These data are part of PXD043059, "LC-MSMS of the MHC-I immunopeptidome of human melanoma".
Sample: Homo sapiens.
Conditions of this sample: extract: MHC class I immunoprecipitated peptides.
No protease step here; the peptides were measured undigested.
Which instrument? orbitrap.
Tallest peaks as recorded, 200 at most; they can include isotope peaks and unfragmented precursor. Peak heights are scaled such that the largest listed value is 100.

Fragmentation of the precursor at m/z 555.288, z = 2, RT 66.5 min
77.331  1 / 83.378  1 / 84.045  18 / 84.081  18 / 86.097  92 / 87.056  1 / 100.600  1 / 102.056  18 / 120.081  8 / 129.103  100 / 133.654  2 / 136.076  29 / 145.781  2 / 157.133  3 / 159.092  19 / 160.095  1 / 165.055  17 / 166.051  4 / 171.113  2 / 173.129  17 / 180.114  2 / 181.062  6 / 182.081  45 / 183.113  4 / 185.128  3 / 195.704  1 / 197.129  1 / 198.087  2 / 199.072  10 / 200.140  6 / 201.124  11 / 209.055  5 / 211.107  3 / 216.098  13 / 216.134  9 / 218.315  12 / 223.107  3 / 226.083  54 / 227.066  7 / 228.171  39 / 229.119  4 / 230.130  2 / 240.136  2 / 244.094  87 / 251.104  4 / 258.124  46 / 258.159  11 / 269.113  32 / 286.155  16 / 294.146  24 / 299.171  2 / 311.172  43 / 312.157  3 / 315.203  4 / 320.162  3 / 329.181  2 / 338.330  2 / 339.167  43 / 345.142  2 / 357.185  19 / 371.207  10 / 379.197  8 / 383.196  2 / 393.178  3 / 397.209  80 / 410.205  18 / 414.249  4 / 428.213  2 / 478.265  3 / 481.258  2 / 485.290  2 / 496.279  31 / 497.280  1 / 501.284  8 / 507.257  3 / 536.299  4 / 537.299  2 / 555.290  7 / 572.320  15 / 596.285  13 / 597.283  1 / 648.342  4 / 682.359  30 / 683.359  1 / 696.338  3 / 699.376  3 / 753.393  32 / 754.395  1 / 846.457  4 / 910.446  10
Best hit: ENLAWVKSY, tentative; ENIAWVKSY, tentative
Explained peaks under the best match:
imm L/I	86.10
b2	244.09
y3	397.21
b2-H2O	226.08
internal AW	258.12
y1	182.08
b3-H2O	339.17
internal VK	228.17
y2	269.11
y6	753.39
y4	496.28
y5	682.36
imm Y	136.08
imm W	159.09
b4-H2O	410.21
imm E-H2O	84.05
a1	102.06
imm K-NH3	84.08
internal WV	286.16
a2	216.10
b5-H2O	596.29
internal WV-CO	258.16
internal LAW	371.21
internal KS	216.13
y3-H2O	379.20
internal WVKS	501.28
b2-NH3	227.07
p²⁺	555.29
y2-H2O	251.10
internal WVK	414.25
internal VKS	315.20
internal LA	185.13
y4-H2O	478.27
internal LA-CO	157.13
b6-NH3	696.34
b4	428.21
internal AWVK	485.29
a3	329.18
internal NLA	299.17
internal AW-CO	230.13
imm N	87.06
y4 isotope	497.28
y6 isotope	754.40
b5-H2O isotope	597.28
imm W isotope	160.10
y5 isotope	683.36